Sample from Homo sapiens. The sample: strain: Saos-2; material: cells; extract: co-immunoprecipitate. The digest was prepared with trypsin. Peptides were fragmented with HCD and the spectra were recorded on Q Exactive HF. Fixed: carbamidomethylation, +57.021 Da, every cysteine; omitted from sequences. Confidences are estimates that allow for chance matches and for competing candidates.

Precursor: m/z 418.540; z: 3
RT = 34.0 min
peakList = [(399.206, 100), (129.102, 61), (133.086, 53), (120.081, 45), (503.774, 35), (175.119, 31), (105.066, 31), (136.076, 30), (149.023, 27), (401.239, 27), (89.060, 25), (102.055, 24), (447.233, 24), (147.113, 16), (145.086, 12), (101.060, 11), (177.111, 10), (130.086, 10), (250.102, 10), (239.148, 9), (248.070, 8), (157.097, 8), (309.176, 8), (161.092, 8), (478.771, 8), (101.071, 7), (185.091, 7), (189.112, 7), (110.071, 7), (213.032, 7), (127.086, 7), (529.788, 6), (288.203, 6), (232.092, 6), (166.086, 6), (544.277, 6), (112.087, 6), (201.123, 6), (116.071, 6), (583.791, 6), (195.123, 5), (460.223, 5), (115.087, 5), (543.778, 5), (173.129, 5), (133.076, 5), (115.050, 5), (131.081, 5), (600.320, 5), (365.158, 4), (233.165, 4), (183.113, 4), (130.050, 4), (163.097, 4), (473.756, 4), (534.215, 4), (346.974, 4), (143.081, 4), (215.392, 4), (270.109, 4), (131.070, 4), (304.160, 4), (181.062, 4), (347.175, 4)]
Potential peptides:
1) SCLFEQGTRR, 0.99
Elemental formula: C51H84N18O17S
Calculated mass: 1252.5983 Da
From protein: Leucine zipper protein 1 (LUZP1, Q86V48)
Organism: Homo sapiens
Order not shown by the fragments: F4-E5, Q6-R9
Fragment assignments:
y1 +R 175.119
y5^2 309.176
y7^2 +FE 447.233
y8^2 +L 503.774
y9^2 +C 583.791
b2 +SC 248.070
y5-NH3 600.320
Imm-Q 101.071
Imm-E 102.055
Imm-R-NH3 112.087
Imm-F 120.081